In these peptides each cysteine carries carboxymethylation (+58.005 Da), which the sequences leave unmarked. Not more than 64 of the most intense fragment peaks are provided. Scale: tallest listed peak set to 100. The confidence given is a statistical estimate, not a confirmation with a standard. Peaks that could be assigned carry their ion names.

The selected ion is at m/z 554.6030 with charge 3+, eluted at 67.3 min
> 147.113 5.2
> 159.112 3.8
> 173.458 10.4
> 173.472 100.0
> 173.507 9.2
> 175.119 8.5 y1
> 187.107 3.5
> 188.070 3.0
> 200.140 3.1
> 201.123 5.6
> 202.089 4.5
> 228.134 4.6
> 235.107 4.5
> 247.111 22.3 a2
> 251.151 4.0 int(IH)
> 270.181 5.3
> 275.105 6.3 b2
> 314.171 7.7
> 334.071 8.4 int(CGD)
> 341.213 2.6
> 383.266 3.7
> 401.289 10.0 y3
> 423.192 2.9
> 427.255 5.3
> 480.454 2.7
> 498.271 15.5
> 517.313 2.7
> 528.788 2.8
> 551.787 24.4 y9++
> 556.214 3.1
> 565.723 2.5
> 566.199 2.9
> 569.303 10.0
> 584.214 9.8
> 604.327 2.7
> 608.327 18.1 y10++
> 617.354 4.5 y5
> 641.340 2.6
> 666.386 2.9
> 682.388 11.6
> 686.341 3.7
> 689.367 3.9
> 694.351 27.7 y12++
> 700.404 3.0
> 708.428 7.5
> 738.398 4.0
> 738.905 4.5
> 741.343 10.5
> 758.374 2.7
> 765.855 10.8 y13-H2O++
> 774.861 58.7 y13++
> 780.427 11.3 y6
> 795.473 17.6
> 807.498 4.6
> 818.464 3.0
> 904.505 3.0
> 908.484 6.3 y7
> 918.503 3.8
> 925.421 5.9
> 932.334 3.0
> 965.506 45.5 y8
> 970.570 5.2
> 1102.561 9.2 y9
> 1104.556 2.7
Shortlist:
#1 ICGDIHGQYTDLLR | secure, 99%
Modified residues: only the fixed ones | Molecular formula: C71H112N20O24S | Precursor error: -0.4 ppm | Matched intensity: 44% | Bond coverage: 10 of 13 | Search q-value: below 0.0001 | From protein: Serine/threonine-protein phosphatase PP1-beta catalytic subunit (PPP1CB, P61292) | Protein positions: 60-73 | Protein's organism: Sus scrofa | Observed mass: 1660.787 Da | Order not fixed by the main ion series: G3-D4, T10-D11

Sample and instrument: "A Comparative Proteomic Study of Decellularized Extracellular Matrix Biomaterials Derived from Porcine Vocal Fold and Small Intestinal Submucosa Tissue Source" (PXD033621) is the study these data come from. Taxon: Sus scrofa. The sample: material: vocal fold; treatment: decellularized. Proteolytic enzyme: trypsin. Acquisition instrument: Orbitrap Fusion.